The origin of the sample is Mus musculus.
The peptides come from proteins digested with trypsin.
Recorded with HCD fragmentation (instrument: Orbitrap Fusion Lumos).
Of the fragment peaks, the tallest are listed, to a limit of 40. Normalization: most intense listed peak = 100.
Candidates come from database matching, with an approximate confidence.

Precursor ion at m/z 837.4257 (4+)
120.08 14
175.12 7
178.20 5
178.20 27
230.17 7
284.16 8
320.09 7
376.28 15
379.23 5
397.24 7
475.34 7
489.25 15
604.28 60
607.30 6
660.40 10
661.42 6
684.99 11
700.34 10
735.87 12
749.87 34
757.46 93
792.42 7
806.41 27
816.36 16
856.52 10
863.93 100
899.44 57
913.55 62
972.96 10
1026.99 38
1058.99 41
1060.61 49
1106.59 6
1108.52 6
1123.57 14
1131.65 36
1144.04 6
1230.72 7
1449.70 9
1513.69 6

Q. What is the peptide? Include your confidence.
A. (tmt)-GSDDPDQIREGVLDAM(ox)GDVAFGVPSVIVSR
Estimated confidence: very strong

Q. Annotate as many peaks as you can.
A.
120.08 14 Imm-F
175.12 7 y1
178.20 5 ?
178.20 27 ?
230.17 7 cleaved tag
284.16 8 internal VPS
320.09 7 internal M(ox)GD
376.28 15 ?
379.23 5 y7++
397.24 7 internal PSVI
475.34 7 ?
489.25 15 b3
604.28 60 b4
607.30 6 b9++
660.40 10 y6
661.42 6 ?
684.99 11 ?
700.34 10 b11++
735.87 12 ?
749.87 34 b12++
757.46 93 y7
792.42 7 ?
806.41 27 b13++
816.36 16 b6
856.52 10 y8
863.93 100 b14++
899.44 57 b15++
913.55 62 y9
972.96 10 b16++
1026.99 38 ?
1058.99 41 b18++
1060.61 49 y10
1106.59 6 ?
1108.52 6 b19++
1123.57 14 ?
1131.65 36 y11
1144.04 6 b20++
1230.72 7 y12
1449.70 9 ?
1513.69 6 ?

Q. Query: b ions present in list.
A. b3, b4, b6, b9, b11, b12, b13, b14, b15, b16, b18, b19 and b20.

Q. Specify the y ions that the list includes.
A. y1, y6, y7, y8, y9, y10, y11 and y12.

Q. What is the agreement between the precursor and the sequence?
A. +0.7 ppm, based on a calculated m/z of 837.4251.

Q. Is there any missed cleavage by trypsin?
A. Yes, 1; the enzyme did not cut after R9.